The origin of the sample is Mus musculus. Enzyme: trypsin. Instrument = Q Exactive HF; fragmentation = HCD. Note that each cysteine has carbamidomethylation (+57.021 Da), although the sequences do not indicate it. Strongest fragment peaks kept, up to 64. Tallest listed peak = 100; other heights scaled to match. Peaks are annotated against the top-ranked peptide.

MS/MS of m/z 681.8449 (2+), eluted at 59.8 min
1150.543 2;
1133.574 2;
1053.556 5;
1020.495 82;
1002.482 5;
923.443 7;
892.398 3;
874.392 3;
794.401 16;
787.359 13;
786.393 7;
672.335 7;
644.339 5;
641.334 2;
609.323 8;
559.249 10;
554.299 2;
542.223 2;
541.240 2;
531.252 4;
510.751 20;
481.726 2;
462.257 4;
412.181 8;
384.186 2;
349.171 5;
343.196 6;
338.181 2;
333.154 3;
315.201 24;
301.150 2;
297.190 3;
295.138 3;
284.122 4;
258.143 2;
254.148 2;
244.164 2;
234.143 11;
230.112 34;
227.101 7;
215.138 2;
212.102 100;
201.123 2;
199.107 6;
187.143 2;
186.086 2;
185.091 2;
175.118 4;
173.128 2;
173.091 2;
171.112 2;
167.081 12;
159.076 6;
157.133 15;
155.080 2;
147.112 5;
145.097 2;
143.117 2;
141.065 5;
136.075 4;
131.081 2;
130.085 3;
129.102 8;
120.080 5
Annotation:
147.112 y1 +K
234.143 y2 +S
349.171 y3 +D
462.257 y4 +I
609.323 y5 +F
794.401 y7 +GQ
923.443 y8 +E
1020.495 y9 +P
510.751 y9²⁺
1133.574 y10 +I
159.076 b2 +AS
230.112 b3 +A
343.196 b4 +I
129.102 y1-H2O
130.085 y1-NH3
1002.482 y9-H2O
141.065 b2-H2O
212.102 b3-H2O
131.081 a2
315.201 a4
186.086 internal-GQ
199.107 internal-PE-CO
227.101 internal-PE
284.122 internal-PEG
333.154 internal-GQF
412.181 internal-PEGQ
559.249 internal-PEGQF
672.335 internal-PEGQFI
120.080 Imm-F
Candidate sequences:
- ASAIPEGQFIDSK - secure, 99%
Mass error: -5.5 ppm | Backbone bonds with an ion: 10 of 12 | Cleavage: one end was not made by the enzyme | Order taken from the database: A1-S2, G7-Q8